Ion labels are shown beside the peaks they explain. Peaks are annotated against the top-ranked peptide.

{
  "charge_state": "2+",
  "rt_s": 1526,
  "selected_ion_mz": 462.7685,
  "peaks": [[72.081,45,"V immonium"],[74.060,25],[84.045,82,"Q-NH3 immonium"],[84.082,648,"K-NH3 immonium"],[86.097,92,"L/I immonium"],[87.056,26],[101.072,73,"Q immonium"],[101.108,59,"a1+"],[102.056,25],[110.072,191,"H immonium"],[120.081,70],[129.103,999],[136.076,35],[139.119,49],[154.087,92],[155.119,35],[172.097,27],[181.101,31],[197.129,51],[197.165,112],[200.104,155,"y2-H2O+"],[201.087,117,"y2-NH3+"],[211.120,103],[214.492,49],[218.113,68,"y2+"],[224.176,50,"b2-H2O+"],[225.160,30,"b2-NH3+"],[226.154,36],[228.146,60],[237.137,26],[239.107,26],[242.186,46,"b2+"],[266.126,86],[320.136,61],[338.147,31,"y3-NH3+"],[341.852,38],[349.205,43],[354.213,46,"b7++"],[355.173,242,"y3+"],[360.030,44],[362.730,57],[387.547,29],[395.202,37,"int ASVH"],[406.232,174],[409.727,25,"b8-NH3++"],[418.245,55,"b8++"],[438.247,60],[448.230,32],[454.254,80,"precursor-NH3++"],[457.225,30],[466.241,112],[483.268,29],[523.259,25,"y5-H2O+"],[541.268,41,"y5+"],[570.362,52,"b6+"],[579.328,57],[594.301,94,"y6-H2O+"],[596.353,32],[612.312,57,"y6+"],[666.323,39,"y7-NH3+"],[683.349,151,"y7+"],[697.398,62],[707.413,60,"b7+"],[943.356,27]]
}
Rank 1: KLAASVHQA (prob. 0.95)
Molecular formula: C40H69N13O12; Calculated mass: 923.5189 Da; Mass error: +3.9 ppm; Explained intensity: 49%; Bond coverage: 6 of 8; Organism: Homo sapiens; Neutral mass: 923.522 Da

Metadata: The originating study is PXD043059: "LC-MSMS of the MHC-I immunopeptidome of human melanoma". Taxon: Homo sapiens. The sample: extract: MHC class I immunoprecipitated peptides. The experiment did not involve protease digestion of the sample. Spectrometer: orbitrap.